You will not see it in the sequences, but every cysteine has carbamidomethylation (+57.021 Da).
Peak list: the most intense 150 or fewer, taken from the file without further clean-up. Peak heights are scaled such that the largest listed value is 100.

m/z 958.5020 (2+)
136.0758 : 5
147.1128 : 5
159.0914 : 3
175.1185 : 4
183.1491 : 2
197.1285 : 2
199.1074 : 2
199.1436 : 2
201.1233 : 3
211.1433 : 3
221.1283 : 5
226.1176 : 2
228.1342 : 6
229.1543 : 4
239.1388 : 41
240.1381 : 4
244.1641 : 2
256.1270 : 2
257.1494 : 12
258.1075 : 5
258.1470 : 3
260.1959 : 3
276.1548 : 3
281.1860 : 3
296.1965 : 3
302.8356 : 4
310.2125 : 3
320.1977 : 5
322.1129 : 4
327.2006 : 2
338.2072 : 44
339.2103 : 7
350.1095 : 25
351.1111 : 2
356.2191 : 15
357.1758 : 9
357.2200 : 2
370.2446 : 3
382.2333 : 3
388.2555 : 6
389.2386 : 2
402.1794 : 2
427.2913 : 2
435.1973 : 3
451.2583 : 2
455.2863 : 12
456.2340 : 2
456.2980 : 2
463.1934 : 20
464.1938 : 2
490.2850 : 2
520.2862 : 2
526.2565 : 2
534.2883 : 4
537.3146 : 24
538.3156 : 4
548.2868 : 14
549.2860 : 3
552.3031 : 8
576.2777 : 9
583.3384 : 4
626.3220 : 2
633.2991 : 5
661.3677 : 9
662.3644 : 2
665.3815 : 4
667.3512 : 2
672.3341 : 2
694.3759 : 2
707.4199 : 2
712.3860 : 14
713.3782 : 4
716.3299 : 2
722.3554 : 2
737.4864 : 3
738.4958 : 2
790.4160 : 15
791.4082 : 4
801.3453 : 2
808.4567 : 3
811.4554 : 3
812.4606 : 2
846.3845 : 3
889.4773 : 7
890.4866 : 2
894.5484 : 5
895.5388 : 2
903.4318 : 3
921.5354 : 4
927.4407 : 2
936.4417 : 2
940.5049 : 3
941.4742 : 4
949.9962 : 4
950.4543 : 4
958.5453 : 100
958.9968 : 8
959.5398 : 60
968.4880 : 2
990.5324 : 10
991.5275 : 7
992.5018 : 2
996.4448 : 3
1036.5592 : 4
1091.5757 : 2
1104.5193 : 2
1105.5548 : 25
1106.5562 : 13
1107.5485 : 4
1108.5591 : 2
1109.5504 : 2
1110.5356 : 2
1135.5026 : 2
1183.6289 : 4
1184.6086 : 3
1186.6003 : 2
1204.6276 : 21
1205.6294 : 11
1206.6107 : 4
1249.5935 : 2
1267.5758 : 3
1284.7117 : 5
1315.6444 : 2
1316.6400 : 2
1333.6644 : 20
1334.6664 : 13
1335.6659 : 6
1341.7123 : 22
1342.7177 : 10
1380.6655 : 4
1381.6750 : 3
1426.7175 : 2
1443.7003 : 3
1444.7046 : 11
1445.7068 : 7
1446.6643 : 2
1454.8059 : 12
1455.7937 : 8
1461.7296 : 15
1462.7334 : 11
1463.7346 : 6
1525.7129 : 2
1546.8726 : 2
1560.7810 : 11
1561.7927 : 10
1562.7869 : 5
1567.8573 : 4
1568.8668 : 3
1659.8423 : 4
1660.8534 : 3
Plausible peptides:
- (+42.01)-ITVVQEVDTVEICGALK - 70%
- something else - 30%
Precursor neutral mass: 1914.989 Da
Ion assignments: 147.1128 (y1), 260.1959 (y2), 388.2555 (y4), 548.2868 (y5), 661.3677 (y6), 790.4160 (y7), 889.4773 (y8), 990.5324 (y9), 1105.5548 (y10), 1204.6276 (y11), 1333.6644 (y12), 1461.7296 (y13), 1560.7810 (y14), 1659.8423 (y15), 257.1494 (b2), 356.2191 (b3), 455.2863 (b4), 583.3384 (b5), 712.3860 (b6), 811.4554 (b7), 370.2446 (y4-18), 1186.6003 (y11-18), 1315.6444 (y12-18), 1443.7003 (y13-18), 1444.7046 (y13-17), 722.3554 (y13-18^2+), 239.1388 (b2-18), 338.2072 (b3-18), 694.3759 (b6-18), 1109.5504 (b10-17), 229.1543 (a2), 427.2913 (a4), 949.9962 (prec-17^2+), 199.1436 (internal VV), 201.1233 (internal TV), 228.1342 (internal VQ), 258.1075 (internal QE), 327.2006 (internal VVQ), 357.1758 (internal VQE), 402.1794 (internal ICGA), 339.2103 (b3-18 isotope), 357.2200 (b3 isotope), 549.2860 (y5 isotope), 812.4606 (b7 isotope), 890.4866 (y8 isotope), 991.5275 (y9 isotope), 1106.5562 (y10 isotope), 1205.6294 (y11 isotope), 1316.6400 (y12-18 isotope), 1334.6664 (y12 isotope), 1335.6659 (y12 2nd isotope), 1445.7068 (y13-17 isotope), 1462.7334 (y13 isotope), 1463.7346 (y13 2nd isotope), 1561.7927 (y14 isotope), 1562.7869 (y14 2nd isotope), 1660.8534 (y15 isotope)

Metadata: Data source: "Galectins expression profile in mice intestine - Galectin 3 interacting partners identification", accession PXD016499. Species of origin: Mus musculus. Conditions of this sample: strain: C57BL/6; material: jejunum enterocytes. The enzyme used for digestion was trypsin. Acquired with HCD fragmentation.